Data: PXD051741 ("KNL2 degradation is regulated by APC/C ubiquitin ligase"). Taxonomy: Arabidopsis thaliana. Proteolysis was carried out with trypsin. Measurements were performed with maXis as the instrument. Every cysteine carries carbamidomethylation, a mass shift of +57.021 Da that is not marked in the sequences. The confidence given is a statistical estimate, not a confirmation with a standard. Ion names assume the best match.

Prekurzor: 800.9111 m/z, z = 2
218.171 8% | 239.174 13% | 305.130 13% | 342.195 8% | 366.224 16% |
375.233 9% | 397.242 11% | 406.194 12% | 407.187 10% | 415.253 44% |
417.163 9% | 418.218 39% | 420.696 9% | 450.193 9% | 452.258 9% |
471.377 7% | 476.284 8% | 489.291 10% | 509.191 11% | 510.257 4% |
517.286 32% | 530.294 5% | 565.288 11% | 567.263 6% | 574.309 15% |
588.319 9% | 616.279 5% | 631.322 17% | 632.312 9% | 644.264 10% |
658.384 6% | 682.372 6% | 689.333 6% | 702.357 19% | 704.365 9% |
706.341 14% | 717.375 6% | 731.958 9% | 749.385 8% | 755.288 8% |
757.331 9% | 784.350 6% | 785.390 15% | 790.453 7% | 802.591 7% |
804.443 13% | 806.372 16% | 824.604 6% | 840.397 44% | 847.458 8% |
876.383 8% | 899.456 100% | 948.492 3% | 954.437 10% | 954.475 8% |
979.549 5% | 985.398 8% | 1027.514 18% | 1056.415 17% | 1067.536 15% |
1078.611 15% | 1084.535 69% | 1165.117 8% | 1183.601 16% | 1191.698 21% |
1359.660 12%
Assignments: 689.333 y6, 899.456 y8 +PL, 1027.514 y10 +GA, 1084.535 y11 +G, 1183.601 y12 +V, 305.130 b2 +(+26)-FM, 418.218 b3 +L, 517.286 b4 +V, 574.309 b5 +G, 631.322 b6 +G, 702.357 b7 +A, 785.390 y7-NH3, 489.291 a4, 510.257 internal PLSPD
Ranking:
1) (+26)-FMLVGGAPLSPDSQR (prob. 90%)
Theoretical neutral mass: 1599.8079 Da; Cleavages seen: 7 of 14